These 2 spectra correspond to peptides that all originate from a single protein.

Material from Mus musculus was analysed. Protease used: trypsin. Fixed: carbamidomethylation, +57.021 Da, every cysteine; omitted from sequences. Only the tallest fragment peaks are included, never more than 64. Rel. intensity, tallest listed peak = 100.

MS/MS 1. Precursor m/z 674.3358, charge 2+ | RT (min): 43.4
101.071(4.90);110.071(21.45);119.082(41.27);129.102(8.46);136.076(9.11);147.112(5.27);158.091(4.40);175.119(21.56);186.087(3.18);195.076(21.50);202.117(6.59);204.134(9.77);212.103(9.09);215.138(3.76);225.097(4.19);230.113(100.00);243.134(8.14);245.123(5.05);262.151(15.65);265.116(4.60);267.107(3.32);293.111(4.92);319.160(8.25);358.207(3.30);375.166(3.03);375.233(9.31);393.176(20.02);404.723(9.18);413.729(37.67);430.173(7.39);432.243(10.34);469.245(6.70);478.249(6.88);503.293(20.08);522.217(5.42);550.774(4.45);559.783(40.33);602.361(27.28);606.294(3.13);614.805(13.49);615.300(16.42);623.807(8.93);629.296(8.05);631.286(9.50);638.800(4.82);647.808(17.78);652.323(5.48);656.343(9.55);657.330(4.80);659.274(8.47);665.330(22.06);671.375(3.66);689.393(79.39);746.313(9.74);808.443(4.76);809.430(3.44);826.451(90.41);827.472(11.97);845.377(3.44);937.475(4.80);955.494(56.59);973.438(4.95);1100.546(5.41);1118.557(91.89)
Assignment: TQYEHSVQISR - 99%
Peak labels:
  101.071 Q immonium
  110.071 H immonium
  136.076 Y immonium
  158.091 y1-NH3+
  175.119 y1+
  202.117 a2+
  212.103 b2-H2O+
  225.097 internal-HS
  230.113 b2+
  245.123 y2-NH3+
  262.151 y2+
  265.116 internal-YE-CO
  267.107 internal-EH
  293.111 internal-YE
  358.207 y3-NH3+
  375.166 b3-H2O+
  375.233 y3+
  393.176 b3+
  404.723 y7-H2O++
  413.729 y7++
  430.173 internal-YEH
  469.245 y8-H2O++
  478.249 y8++
  503.293 y4+
  522.217 b4+
  550.774 y9-H2O++
  559.783 y9++
  602.361 y5+
  614.805 y10-H2O++
  615.300 y10-NH3++
  623.807 y10++
  631.286 a5+
  659.274 b5+
  665.330 precursor-H2O++
  671.375 y6-H2O+
  689.393 y6+
  746.313 b6+
  808.443 y7-H2O+
  809.430 y7-NH3+
  826.451 y7+
  845.377 b7+
  937.475 y8-H2O+
  955.494 y8+
  973.438 b8+
  1100.546 y9-H2O+
  1118.557 y9+

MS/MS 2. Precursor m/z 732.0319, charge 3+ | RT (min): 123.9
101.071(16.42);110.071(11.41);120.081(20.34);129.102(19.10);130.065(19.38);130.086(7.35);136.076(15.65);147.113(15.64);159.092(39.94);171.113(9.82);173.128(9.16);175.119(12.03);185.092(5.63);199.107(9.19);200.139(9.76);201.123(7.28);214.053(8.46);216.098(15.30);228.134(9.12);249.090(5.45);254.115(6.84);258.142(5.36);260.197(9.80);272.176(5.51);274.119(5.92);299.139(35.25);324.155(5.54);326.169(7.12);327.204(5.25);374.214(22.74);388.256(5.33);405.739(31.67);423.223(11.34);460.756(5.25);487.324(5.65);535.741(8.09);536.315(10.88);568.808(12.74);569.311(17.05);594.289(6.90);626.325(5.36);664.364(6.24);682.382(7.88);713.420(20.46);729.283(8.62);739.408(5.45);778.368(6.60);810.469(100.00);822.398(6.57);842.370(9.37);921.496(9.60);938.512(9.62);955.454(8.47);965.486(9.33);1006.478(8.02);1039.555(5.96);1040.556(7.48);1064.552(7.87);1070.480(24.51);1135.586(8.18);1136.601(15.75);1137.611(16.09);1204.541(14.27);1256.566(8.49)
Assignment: TM(+15.99)DIDHILDWQPPEVIQK - 99%
Peak labels:
  101.071 Q immonium
  110.071 H immonium
  129.102 y1-H2O+
  130.086 y1-NH3+
  147.113 y1+
  159.092 W immonium
  185.092 b2-CH4SO+
  249.090 b2+
  258.142 y2-NH3+
  324.155 internal-PPE
  326.169 internal-PEV
  388.256 y3+
  405.739 y7++
  423.223 internal-PPEV
  487.324 y4+
  535.741 b9++
  664.364 internal-PPEVIQ
  713.420 y6+
  729.283 b6+
  778.368 b7-CH4SO+
  810.469 y7+
  842.370 b7+
  921.496 y8-NH3+
  955.454 b8+
  1006.478 b9-CH4SO+
  1070.480 b9+
  1256.566 b10+

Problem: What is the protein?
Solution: SEC14-like 3 (S. cerevisiae) (Sec14l3, Q5SQ27).

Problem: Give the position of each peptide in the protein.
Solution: TMDIDHILDWQPPEVIQK (65-82), TQYEHSVQISR (277-287).

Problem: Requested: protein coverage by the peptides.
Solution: That is 29 of 401 residues, so 7%.